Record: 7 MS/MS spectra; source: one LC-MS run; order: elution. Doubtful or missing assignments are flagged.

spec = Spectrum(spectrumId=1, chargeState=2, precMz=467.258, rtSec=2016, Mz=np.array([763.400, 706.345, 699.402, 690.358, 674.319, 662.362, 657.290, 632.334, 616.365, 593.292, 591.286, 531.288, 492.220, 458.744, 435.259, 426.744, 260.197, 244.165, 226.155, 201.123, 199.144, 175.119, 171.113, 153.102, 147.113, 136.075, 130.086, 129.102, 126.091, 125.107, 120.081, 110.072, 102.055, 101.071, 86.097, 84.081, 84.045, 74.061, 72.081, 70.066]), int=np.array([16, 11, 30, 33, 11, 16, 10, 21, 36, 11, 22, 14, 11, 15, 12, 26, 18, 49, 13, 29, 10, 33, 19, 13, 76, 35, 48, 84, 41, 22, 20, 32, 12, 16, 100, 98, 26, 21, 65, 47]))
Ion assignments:
Imm-V 72.081
Imm-E-H2O 84.045
Imm-K-NH3 84.081
Imm-L/I 86.097
Imm-Q 101.071
Imm-E 102.055
y1-H2O 129.102
y1-NH3 130.086
y1 147.113
b1 171.113
y2 260.197
precursor-CH4SO^2 435.259
precursor-NH3^2 458.744
y5 616.365
b5-NH3 657.290
b5 674.319
y6-CH4SO 699.402
y6 763.400
Call: (+42.01)-KM(+15.99)VEQLK
Probability: 0.90
Modified residues: acetylation on the N-terminus and oxidation on M2; Calculated mass: 932.5001 Da; Matched intensity: 57%; Protein match: Guanine nucleotide-binding protein G(I)/G(S)/G(O) subunit gamma-3 (Gng3, P63216); Organism: Mus musculus

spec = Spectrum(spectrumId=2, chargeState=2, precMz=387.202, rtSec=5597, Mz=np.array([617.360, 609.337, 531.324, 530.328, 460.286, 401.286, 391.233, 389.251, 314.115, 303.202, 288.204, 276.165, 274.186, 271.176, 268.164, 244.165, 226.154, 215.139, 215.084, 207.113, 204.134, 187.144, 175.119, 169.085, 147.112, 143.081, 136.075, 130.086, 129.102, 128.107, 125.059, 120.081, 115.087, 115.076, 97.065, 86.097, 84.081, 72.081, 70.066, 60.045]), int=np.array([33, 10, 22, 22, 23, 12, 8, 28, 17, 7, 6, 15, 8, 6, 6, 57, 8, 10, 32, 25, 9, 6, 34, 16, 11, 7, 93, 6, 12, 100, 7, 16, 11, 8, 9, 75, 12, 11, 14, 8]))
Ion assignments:
Imm-V 72.081
Imm-L/I 86.097
y1 175.119
a2 215.084
y2 276.165
b3 314.115
y3 389.251
y4 460.286
y5 531.324
Call: C(+39.99)VAALTR
Probability: 0.75

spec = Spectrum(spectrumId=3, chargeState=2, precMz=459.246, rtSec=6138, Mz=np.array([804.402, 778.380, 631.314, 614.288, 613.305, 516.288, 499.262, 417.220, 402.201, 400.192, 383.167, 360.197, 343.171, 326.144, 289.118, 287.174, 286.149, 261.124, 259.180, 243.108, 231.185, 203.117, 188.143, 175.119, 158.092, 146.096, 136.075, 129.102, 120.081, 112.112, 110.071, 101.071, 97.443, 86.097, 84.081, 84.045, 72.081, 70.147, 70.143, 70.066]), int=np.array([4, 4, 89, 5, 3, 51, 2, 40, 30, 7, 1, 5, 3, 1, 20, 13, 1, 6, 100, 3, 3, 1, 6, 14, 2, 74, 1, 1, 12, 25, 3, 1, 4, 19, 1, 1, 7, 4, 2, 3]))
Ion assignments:
Imm-V 72.081
Imm-Q-NH3 84.045
Imm-L/I 86.097
Imm-Q 101.071
a1 112.112
Imm-F 120.081
y1-NH3 158.092
y1 175.119
int GGQ 243.108
a2 259.180
y2-NH3 286.149
b2 287.174
y3-NH3 343.171
y3 360.197
y4-NH3 400.192
b3 402.201
y4 417.220
y5-NH3 499.262
y5 516.288
y6-H2O 613.305
y6-NH3 614.288
y6 631.314
y7 778.380
Call: (+26.02)-LFDVGGQR
Probability: 0.85
Modified residues: an acetaldehyde adduct on the N-terminus; Calculated mass: 916.4767 Da; Matched intensity: 76%; Protein match: Guanine nucleotide-binding protein G(o) subunit alpha (Gnao1, P18872); Organism: Mus musculus

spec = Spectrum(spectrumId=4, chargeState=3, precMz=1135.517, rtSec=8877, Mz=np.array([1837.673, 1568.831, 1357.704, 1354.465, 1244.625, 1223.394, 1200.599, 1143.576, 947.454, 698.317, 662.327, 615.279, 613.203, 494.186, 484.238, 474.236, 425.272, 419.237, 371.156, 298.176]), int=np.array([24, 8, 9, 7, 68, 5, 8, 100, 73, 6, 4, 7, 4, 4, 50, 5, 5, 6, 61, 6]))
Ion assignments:
int TPV 298.176
b4 371.156
y3 419.237
int PLIT 425.272
y8^2 474.236
b5 484.238
b6 615.279
y5 662.327
b7-H2O 698.317
y8 947.454
y10 1143.576
y11 1244.625
y12 1357.704
b16 1837.673
Call: (+42.01)-AAADLMTYC(+57.02)DAHAC(+57.02)EDPLITPVPTSENPFR
Probability: 0.35

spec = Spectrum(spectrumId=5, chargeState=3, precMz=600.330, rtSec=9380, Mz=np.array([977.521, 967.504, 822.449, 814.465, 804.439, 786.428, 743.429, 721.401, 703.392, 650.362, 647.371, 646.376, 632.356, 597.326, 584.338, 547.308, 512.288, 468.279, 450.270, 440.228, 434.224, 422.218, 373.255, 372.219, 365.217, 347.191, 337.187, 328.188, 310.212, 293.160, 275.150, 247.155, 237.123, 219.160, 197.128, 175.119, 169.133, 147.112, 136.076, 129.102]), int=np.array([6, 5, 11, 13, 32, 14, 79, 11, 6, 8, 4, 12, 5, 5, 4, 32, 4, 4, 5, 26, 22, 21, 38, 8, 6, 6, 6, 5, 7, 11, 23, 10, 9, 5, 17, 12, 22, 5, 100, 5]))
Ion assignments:
y1-H2O 129.102
Imm-Y 136.076
y1 147.112
int PV-CO 169.133
int PV 197.128
b2-H2O 275.150
b2 293.160
int PVI 310.212
y3 347.191
y7^2 372.219
b3-H2O 422.218
y4 434.224
b3 440.228
int PVISA 468.279
y5 547.308
int PVISAE 597.326
b5-H2O 632.356
y6 646.376
b5 650.362
b6-H2O 703.392
b6 721.401
y7 743.429
b7-H2O 804.439
y8 814.465
b7 822.449
b8-H2O 967.504
y9 977.521
Call: (+42.01)-IHFPLATYAPVISAEK
Probability: 0.80

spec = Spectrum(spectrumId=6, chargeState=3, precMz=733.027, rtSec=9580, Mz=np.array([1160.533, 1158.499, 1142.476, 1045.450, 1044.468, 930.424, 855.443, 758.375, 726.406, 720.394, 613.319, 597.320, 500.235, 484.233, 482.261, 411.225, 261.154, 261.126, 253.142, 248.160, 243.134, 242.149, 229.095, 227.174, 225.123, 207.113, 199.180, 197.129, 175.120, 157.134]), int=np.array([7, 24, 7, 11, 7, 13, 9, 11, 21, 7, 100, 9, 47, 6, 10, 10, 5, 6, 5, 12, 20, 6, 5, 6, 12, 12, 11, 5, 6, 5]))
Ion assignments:
int LI-CO 199.180
b2-H2O 225.123
int LI 227.174
int NN 229.095
int QL 242.149
b2 243.134
y2 248.160
y3 411.225
y4 482.261
b4 500.235
b5 613.319
b6 726.406
y6 758.375
b7 855.443
y8 930.424
y9 1044.468
y10 1158.499
Call: (+27.99)-ITEQLIEAINNGDFEAYTK
Probability: 0.90
Modified residues: formylation on the N-terminus; Calculated mass: 2196.0586 Da; Matched intensity: 78%; Protein match: Calcium/calmodulin-dependent protein kinase type II subunit gamma (Camk2g, Q923T9); Organism: Mus musculus

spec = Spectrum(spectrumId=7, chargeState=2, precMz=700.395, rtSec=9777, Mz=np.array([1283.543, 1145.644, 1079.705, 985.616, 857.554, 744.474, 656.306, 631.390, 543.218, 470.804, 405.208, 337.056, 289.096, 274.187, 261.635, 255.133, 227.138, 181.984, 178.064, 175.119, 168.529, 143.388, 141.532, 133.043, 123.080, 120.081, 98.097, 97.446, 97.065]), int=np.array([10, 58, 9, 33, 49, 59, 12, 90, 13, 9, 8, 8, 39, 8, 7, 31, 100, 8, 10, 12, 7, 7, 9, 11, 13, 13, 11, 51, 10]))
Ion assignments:
Imm-F 120.081
Imm-C(cam) 133.043
y1 175.119
a2 227.138
b2 255.133
y2 274.187
int C(+57.02)Q 289.096
b4 543.218
y5 631.390
b5 656.306
y6 744.474
y7 857.554
y8 985.616
y9 1145.644
Call: (+26.02)-EVC(+57.02)QLLPFLVR
Probability: 0.90
Modified residues: an acetaldehyde adduct on the N-terminus and carbamidomethylation on C3; Calculated mass: 1398.7693 Da; Matched intensity: 75%; Protein match: Neurochondrin (Ncdn, Q9Z0E0); Organism: Mus musculus

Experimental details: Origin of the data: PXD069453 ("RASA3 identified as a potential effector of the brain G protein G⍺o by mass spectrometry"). The biological material was derived from Mus musculus. Recorded for this sample: material: whole brain lysate immunoprecipitate; treatment: anti-Gαo IP, GDP; dose: 100 µM nucleotide; extract: gel plug in-gel tryptic digest. The protease here was trypsin. Run on Q Exactive Plus, fragmented with HCD.